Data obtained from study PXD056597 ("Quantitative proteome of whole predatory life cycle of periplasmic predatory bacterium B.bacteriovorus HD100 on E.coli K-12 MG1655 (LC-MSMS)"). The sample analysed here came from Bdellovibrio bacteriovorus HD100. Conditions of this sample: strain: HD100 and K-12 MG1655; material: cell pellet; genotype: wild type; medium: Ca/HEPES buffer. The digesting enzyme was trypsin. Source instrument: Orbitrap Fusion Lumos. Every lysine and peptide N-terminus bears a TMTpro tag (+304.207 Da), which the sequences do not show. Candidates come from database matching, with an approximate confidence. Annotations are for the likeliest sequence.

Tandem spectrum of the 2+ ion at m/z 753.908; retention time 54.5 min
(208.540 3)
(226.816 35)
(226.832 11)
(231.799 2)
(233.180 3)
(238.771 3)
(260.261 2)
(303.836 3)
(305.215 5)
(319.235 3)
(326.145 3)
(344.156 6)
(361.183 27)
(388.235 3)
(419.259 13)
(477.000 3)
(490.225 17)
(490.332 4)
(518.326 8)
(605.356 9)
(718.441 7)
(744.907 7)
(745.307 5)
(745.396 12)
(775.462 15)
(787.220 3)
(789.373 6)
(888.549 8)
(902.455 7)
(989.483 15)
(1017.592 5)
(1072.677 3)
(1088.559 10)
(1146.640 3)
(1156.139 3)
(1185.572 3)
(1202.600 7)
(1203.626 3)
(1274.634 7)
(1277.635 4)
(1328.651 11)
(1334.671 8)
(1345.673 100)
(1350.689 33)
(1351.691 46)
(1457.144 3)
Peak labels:
y3 361.183
y4 490.225
y7 789.373
y8 902.455
y9 989.483
y10 1088.559
b1 419.259
b2 518.326
b3 605.356
b4 718.441
b5 775.462
b6 888.549
b7 1017.592
b8 1146.640
y3-NH3 344.156
a2 490.332
precursor-H2O^2 744.907
precursor-NH3^2 745.396
whole tag 305.215
Suggested sequence: NVSLGIEEGER
Estimated confidence: 99%
Close rivals: none found
Formula: C57[13C]7H108N16[15N]2O23
Calculated monoisotopic mass: 1505.8010 Da
Matched intensity: 37%
Cleavages seen: 8 of 10
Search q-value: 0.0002
Protein: ABC transporter ATP-binding protein (Bd0995, Q6MP69)